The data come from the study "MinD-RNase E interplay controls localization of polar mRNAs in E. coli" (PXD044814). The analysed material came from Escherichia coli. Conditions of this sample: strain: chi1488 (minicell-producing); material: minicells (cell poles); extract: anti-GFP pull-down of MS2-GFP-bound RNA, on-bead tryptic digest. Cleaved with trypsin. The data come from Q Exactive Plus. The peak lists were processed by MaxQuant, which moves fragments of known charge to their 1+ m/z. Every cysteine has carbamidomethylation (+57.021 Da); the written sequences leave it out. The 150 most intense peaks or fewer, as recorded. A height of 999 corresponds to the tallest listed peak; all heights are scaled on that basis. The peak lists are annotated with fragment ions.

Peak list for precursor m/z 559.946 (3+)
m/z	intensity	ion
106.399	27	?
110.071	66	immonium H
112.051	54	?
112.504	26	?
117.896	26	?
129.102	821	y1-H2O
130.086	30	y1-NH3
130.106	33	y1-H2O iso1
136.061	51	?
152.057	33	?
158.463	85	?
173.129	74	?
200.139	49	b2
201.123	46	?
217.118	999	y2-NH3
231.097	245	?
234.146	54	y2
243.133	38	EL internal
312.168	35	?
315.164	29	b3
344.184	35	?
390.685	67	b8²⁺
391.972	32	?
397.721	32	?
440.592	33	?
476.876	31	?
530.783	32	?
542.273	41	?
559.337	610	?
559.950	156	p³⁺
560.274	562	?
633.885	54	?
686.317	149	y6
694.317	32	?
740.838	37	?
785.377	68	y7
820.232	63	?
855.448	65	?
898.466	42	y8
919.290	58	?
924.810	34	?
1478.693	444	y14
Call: AKDAAGHELVYTGMSK, probability 0.90
Elemental formula: C72H116N20O24S; Calculated mass: 1676.8192 Da; Matched intensity: 55%; Cleavages seen: 6 of 15; Source protein: Leucine--tRNA ligase (leuS, Q8XBN8); Protein positions: 604-619; Precursor neutral mass: 1676.816 Da; Order not shown by the fragments: A1-K2, A4-E8, Y11-M14, S15-K16